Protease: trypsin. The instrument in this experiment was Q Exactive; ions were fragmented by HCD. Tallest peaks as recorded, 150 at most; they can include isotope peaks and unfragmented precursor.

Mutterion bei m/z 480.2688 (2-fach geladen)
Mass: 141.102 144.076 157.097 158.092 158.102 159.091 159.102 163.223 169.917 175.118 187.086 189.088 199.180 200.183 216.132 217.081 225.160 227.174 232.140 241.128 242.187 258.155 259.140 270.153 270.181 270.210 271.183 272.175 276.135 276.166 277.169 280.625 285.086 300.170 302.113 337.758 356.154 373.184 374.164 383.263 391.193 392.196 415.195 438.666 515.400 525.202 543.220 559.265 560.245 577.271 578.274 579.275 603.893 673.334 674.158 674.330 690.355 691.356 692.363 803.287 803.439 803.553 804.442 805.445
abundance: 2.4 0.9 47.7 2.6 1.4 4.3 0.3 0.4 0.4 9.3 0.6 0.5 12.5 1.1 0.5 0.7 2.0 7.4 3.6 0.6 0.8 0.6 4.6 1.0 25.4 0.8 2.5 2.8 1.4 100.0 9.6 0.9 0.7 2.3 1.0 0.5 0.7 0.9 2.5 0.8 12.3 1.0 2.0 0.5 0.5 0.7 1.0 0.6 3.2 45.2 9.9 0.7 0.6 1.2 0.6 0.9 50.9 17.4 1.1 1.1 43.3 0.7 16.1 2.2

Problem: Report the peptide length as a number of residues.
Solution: Residue count: 7.

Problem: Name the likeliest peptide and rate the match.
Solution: [Acetyl]-VKLWDTR (98%)

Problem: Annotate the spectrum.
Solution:
- 158.092: y1-NH3
- 159.091: immonium W
- 175.118: y1
- 189.088: int. DT-CO
- 217.081: int. DT
- 242.187: a2
- 258.155: y2-H2O
- 259.140: y2-NH3
- 270.181: b2
- 271.183: b2 M+1
- 272.175: int. LW-CO
- 276.166: y2
- 277.169: y2 M+1
- 280.625: y4-NH3 2+
- 300.170: int. LW
- 302.113: int. WD
- 373.184: y3-H2O
- 374.164: y3-NH3
- 383.263: b3
- 391.193: y3
- 392.196: y3 M+1
- 415.195: int. LWD
- 559.265: y4-H2O
- 560.245: y4-NH3
- 577.271: y4
- 578.274: y4 M+1
- 579.275: y4 M+2
- 673.334: y5-NH3
- 690.355: y5
- 691.356: y5 M+1
- 692.363: y5 M+2

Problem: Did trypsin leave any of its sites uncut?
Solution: Missed after K2; count 1.

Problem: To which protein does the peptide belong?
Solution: Ribosome biogenesis protein WDR12 (Wdr12, P61480), residues 367 to 373; it is shared, with other genes numbering 1.

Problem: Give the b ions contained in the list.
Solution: b2 and b3.